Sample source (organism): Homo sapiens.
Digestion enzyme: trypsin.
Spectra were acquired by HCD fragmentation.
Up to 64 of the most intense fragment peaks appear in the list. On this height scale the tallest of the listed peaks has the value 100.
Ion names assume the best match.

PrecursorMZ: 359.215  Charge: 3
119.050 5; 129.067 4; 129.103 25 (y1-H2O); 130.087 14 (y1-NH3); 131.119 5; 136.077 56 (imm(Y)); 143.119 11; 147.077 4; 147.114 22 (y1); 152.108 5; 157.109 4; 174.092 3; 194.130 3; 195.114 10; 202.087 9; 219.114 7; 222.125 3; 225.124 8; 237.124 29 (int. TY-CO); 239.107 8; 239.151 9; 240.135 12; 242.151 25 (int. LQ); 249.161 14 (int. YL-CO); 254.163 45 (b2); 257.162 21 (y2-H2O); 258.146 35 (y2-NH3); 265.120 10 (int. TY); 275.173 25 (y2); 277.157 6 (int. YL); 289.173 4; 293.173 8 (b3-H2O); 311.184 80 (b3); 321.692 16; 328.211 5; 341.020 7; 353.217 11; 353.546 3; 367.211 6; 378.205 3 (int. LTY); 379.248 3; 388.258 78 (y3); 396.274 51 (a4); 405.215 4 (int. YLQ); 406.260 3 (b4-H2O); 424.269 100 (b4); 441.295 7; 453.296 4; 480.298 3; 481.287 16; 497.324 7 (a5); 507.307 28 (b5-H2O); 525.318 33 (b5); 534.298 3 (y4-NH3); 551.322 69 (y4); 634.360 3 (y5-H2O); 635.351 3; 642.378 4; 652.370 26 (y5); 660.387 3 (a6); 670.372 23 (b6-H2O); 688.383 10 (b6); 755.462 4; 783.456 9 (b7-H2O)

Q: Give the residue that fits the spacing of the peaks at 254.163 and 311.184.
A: The gap is 57.021, which matches glycine (G), residue mass 57.021.

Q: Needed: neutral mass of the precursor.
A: Subtract 1.00728 from the m/z and multiply the result by 3: 1074.623 Da.

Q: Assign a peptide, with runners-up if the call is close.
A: {"RPGLTYLQK": "99%"}